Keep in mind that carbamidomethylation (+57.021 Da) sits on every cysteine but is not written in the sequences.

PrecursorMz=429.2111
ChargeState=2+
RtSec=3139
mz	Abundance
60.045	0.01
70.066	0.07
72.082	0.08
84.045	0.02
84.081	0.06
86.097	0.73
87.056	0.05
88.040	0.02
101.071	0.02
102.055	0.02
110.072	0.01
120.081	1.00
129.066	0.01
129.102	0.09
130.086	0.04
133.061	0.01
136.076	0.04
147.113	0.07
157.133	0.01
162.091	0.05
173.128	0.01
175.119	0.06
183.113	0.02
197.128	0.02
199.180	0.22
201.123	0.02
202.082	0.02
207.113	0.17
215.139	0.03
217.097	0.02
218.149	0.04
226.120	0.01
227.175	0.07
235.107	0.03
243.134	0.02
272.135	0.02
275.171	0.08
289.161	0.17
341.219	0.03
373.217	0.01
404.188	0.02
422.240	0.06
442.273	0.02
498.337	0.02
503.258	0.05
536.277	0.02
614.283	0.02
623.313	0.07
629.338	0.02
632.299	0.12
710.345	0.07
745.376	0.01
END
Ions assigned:
* 147.113 = y(1)+ +K
* 218.149 = y(2)+ +A
* 275.171 = y(3)+ +G
* 422.240 = y(4)+ +F
* 536.277 = y(5)+ +N
* 623.313 = y(6)+ +S
* 710.345 = y(7)+ +S
* 235.107 = b(2)+ +FS
* 129.102 = y(1)-H2O+
* 130.086 = y(1)-NH3+
* 201.123 = y(2)-NH3+
* 217.097 = b(2)-H2O+
* 207.113 = a(2)+
* 101.071 = internal GA-CO
* 129.066 = internal GA
* 202.082 = internal SN
* 60.045 = imm(S)
* 84.081 = imm(K-NH3)
* 87.056 = imm(N)
* 120.081 = imm(F)
Sequence: FSSNFGAK 99%
Calculated mass: 856.4079 Da
Backbone bonds with an ion: 7 of 7
Observed mass: 856.408 Da
Stretches of unproven order: none

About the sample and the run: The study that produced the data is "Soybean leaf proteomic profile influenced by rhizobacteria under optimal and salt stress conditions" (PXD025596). The material is from Glycine max. The sample: material: leaf; setting: growth chamber, vermiculite; time: 28 days after planting. Enzyme used for proteolysis: trypsin. MS used: Q Exactive HF.